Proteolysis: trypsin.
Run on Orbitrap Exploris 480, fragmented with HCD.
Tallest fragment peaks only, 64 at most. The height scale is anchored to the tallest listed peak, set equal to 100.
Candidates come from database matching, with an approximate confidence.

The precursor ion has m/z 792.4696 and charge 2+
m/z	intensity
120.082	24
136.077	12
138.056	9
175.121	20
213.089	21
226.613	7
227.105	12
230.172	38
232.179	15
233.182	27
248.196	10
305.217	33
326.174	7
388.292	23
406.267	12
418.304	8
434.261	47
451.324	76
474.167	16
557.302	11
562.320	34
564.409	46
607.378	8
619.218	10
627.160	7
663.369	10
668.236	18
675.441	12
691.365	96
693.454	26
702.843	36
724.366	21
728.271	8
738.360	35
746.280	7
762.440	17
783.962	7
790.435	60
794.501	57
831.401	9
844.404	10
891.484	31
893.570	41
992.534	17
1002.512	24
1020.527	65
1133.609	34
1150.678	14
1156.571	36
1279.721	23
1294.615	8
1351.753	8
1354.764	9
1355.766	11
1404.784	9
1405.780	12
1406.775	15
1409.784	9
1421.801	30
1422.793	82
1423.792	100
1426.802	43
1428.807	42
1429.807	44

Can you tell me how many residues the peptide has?
Residues: 8.

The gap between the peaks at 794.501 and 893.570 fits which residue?
The step is 99.069; valine (V) has residue mass 99.068 and matches it.

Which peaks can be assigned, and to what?
ion	m/z
y1 +K(+304.21)	451.324
y2 +L	564.409
y3 +E	693.454
y4 +T	794.501
y5 +V	893.570
y7 +QE	1150.678
b1 +(+304.21)-E	434.261
b2 +Q	562.320
b3 +E	691.365
b4 +V	790.435
b5 +T	891.484
b6 +E	1020.527
b7 +L	1133.609
y3-H2O	675.441
b6-H2O	1002.512
a1	406.267
a3	663.369
a4	762.440
a6	992.534
precursor-NH3++	783.962
whole tag	305.217

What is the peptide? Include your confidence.
(+304.21)-EQEVTELK(+304.21) (secure)

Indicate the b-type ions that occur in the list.
b1, b2, b3, b4, b5, b6 and b7.

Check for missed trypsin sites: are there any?
Zero.

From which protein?
Myosin-14 (Myh14, Q6URW6), residues 1194 to 1201.

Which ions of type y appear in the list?
y1, y2, y3, y4, y5 and y7.